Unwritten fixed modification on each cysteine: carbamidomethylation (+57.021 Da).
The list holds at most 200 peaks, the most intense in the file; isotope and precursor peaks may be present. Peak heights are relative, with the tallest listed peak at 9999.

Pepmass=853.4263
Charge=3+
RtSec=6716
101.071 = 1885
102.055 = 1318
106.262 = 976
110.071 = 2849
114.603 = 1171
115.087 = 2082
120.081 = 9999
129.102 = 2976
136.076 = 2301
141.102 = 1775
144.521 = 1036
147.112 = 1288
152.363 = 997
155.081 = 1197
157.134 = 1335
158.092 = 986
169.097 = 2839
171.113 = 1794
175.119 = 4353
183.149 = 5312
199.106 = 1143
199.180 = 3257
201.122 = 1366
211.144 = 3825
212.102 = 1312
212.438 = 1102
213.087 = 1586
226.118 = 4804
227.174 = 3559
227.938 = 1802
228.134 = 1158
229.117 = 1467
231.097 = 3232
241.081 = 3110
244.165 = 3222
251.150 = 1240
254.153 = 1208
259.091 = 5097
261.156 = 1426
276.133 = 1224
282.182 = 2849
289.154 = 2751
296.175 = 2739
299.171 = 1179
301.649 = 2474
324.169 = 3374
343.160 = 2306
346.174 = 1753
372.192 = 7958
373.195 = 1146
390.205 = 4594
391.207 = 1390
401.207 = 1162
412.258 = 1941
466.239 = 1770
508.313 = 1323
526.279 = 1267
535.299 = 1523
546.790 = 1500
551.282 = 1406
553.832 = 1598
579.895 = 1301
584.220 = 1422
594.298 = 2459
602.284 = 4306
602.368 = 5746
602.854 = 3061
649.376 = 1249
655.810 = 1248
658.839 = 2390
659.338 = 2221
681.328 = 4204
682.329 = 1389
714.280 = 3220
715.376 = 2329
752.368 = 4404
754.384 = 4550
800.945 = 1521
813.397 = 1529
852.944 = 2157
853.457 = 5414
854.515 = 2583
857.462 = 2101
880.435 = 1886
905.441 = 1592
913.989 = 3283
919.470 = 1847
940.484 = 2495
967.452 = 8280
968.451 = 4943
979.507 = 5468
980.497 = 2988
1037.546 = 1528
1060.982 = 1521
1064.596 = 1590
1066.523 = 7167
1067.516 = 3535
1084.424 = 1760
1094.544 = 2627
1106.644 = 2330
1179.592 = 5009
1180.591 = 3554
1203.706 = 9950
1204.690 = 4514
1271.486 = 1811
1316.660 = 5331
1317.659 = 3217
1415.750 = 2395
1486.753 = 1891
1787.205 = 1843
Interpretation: EELDNMLNLAVHLVSQASGAGAYR
P(correct): 99%
Mods: none
Molecular formula: C109H176N32O37S
Calculated monoisotopic mass: 2557.2595 Da
Intensity explained: 36%
Protein: Integrator complex subunit 5 (INTS5, Q6P9B9)
Neutral mass: 2557.257 Da
Order taken from the database: L3-N5, N8-L9, G19-A20, G21-Y23
Peak identities: Imm-Q at 101.071 | a1 at 102.055 | Imm-H at 110.071 | Imm-Y at 136.076 | y1-NH3 at 158.092 | y1 at 175.119 | a2 at 231.097 | b2-H2O at 241.081 | b2 at 259.091 | int. NLA at 299.171 | int. LDN at 343.160 | y3-H2O at 391.207 | y4 at 466.239 | b5-NH3 at 584.220 | y6 at 594.298 | y13^2 at 658.839 | y13^2+i at 659.338 | y7 at 681.328 | y7+i at 682.329 | b6-H2O at 714.280 | y8 at 752.368 | y17^2 at 857.462 | y9 at 880.435 | y18^2 at 913.989 | y10 at 967.452 | y10+i at 968.451 | y19^2 at 979.507 | y11 at 1066.523 | y12 at 1179.592 | y12+i at 1180.591 | y13 at 1316.660 | y13+i at 1317.659 | y14 at 1415.750 | y15 at 1486.753

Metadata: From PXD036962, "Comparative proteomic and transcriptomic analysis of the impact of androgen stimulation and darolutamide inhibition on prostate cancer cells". Derived from Homo sapiens. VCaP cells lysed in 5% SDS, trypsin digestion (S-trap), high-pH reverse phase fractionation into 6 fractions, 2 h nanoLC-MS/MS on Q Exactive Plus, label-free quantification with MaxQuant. Sample conditions: strain: VCaP; material: prostate cancer cell line. Cleavage enzyme: trypsin. Mass spectrometer: Q Exactive Plus. Fragmentation method: HCD.